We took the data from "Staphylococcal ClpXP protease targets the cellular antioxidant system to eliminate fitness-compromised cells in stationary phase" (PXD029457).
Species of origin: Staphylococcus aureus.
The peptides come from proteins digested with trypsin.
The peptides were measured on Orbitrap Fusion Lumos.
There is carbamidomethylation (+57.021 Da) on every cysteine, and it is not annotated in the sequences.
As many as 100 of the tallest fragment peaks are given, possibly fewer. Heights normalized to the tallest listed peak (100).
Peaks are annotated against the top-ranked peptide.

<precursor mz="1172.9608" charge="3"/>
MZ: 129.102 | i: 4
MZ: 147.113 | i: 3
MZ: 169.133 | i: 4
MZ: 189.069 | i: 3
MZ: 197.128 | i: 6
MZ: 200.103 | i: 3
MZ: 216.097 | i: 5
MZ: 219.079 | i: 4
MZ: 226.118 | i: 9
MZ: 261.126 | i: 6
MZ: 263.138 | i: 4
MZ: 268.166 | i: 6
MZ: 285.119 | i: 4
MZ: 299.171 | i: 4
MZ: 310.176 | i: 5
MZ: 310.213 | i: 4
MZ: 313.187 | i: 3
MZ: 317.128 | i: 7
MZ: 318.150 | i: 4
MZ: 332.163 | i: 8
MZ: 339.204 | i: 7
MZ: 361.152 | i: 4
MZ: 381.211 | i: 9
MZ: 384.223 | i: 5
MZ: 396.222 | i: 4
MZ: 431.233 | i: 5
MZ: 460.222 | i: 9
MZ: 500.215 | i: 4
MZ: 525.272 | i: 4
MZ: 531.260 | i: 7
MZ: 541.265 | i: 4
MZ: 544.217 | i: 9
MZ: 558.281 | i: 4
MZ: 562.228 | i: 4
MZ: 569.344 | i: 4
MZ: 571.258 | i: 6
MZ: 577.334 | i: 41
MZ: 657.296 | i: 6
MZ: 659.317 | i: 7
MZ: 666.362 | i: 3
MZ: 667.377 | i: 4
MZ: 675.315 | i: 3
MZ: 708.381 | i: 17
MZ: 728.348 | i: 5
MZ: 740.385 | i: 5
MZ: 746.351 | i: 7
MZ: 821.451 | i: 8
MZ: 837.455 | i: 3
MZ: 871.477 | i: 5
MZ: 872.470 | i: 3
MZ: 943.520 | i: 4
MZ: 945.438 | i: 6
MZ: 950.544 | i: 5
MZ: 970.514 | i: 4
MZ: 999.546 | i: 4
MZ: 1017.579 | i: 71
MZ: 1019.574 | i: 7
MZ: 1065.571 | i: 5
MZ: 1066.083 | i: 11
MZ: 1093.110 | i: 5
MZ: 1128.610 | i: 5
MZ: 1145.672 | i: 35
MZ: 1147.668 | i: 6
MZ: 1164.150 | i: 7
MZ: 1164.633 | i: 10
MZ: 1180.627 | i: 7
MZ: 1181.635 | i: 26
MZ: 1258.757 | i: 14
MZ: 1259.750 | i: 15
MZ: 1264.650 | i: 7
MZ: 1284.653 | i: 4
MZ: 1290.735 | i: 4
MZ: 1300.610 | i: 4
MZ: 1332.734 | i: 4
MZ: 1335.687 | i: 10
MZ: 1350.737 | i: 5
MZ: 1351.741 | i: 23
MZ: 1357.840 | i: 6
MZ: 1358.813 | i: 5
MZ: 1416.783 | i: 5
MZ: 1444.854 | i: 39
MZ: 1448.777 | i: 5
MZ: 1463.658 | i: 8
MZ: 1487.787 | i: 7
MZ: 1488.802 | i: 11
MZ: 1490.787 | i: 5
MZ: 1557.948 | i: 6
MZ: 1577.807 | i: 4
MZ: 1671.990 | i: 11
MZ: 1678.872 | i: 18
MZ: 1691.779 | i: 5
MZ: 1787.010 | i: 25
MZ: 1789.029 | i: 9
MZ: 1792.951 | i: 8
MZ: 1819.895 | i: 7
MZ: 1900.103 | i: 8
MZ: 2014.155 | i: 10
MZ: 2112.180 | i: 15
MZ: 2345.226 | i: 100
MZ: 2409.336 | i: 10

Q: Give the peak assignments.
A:
147.113 y1
310.176 y2
381.211 y3
577.334 y5
708.381 y6
821.451 y7
1017.579 y9
1145.672 y10
1258.757 y11
1357.840 y12
1444.854 y13
1557.948 y14
1671.990 y15
1787.010 y16
1900.103 y17
950.544 y17^2
2014.155 y18
189.069 b2
317.128 b3
562.228 b6
675.315 b7
746.351 b8
945.438 b10
129.102 y1-H2O
544.217 b6-H2O
657.296 b7-H2O
728.348 b8-H2O
268.166 int. PVA
299.171 int. QAV
310.213 int. PVI
313.187 int. LAQ
318.150 int. AVM(+15.99)
361.152 int. M(+15.99)AAA
384.223 int. ALAQ

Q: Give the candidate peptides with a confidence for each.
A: GMQSSALAQAVM(+15.99)AAAVNIDNLSVIKPVIMPVAYK
Estimated confidence: 0.99
Other contenders: none found

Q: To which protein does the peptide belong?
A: nitric oxide dioxygenase (CV021_03475, A0A7Z1SDG5), residues 51 to 84; it is shared, with other genes numbering 8.

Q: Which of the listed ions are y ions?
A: y1, y2, y3, y5, y6, y7, y9, y10, y11, y12, y13, y14, y15, y16, y17 and y18.